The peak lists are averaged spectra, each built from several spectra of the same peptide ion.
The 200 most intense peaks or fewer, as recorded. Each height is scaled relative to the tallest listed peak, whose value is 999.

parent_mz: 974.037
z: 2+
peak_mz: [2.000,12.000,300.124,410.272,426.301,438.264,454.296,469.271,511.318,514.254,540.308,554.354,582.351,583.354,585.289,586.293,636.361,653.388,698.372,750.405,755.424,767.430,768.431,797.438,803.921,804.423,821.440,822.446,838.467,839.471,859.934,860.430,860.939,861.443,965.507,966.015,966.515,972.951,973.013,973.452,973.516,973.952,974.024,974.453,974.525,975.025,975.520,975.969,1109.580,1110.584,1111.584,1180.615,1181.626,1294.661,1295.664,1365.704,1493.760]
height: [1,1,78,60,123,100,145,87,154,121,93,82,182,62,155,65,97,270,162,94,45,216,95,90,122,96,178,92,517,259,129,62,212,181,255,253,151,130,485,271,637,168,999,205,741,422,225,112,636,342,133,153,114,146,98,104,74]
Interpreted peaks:
* 300.124 = y3 +SGH
* 514.254 = y5 +TL
* 585.289 = y6 +A
* 698.372 = y7 +L
* 797.438 = y8 +V
* 1109.580 = y11 +PSQ
* 1180.615 = y12 +A
* 1294.661 = y13 +N
* 1365.704 = y14 +A
* 1493.760 = y16 +GA
* 803.921 = y17 2+ +I
* 860.939 = y18 2+ +N
* 454.296 = b4
* 511.318 = b5 +G
* 582.351 = b6 +A
* 653.388 = b7 +A
* 767.430 = b8 +N
* 838.467 = b9 +A
* 636.361 = b7-NH3
* 750.405 = b8-NH3
* 821.440 = b9-NH3
* 426.301 = a4
* 554.354 = a6
* 965.507 = p-NH3 2+
* 974.024 = p 2+
* 583.354 = b6 isotope
* 586.293 = y6 isotope
* 768.431 = b8 isotope
* 804.423 = y17 2+ isotope
* 822.446 = b9-NH3 isotope
* 839.471 = b9 isotope
* 861.443 = y18 2+ isotope
* 966.015 = p-NH3 2+ isotope
* 966.515 = p-NH3 2+ 2nd isotope
* 974.525 = p 2+ isotope
* 975.025 = p 2+ 2nd isotope
* 975.520 = p 2+ 3rd isotope
* 1110.584 = y11 isotope
* 1111.584 = y11 2nd isotope
* 1181.626 = y12 isotope
* 1295.664 = y13 isotope
Candidate sequences:
#1 IINIGAANAPSQVLATLSGH (very high)
Mods: none; Chemical formula: C85H143N25O27; Calculated monoisotopic mass: 1946.0585 Da

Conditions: The sample originates from Zea mays. Precursor fragmentation: CID.